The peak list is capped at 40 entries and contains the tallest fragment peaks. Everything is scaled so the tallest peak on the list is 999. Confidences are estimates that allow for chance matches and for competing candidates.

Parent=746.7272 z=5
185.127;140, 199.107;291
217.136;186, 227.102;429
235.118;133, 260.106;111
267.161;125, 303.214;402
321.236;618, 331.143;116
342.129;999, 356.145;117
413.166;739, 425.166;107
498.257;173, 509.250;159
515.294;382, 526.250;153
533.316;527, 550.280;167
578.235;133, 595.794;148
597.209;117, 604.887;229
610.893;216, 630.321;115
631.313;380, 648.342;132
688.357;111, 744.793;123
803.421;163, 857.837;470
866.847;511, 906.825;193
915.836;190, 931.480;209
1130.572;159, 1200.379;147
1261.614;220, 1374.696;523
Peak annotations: none
Peptide: unassigned

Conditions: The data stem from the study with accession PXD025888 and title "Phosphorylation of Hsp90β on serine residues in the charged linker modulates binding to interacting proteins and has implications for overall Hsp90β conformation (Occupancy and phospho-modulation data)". Taxon: Homo sapiens. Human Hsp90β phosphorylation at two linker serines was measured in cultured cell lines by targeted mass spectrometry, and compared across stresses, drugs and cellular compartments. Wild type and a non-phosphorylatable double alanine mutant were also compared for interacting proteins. Data were collected on Orbitrap Fusion.